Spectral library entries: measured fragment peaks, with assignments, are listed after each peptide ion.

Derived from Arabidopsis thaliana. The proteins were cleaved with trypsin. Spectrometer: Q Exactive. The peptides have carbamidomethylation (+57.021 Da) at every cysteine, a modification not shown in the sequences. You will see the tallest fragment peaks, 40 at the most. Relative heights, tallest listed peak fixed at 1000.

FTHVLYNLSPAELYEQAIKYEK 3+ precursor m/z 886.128
```text
201.124 , 409 = int. LS
209.139 , 148 = int. HV-CO
237.136 , 104 = int. HV
258.145 , 94 = y2-H2O
278.115 , 161 = int. YN
298.140 , 588 = int. PAE
329.146 , 136 = int. EQA
342.156 , 98
368.172 , 288 = b3-H2O
386.183 , 1000 = b3
391.198 , 98 = int. LYN
411.222 , 188
439.221 , 397 = y3
457.257 , 163 = a4
485.250 , 520 = b4
492.211 , 166 = int. YEQA
567.314 , 458 = y4
598.335 , 312 = b5
680.407 , 286 = y5
751.439 , 242 = y6
761.406 , 320 = b6
762.394 , 151
791.415 , 127 = y13^2+
862.463 , 152 = y7-NH3
875.452 , 472 = b7
902.428 , 104
988.533 , 288 = b8
989.523 , 158
1004.557 , 265
1008.541 , 401 = y8
1057.542 , 156 = b9-H2O
1075.570 , 290 = b9
1076.553 , 152
1171.595 , 491 = y9
1284.703 , 130 = y10
1344.704 , 380
1536.705 , 105
1537.706 , 159
1581.818 , 533 = y13
1582.802 , 339
```
Est. probability: 99%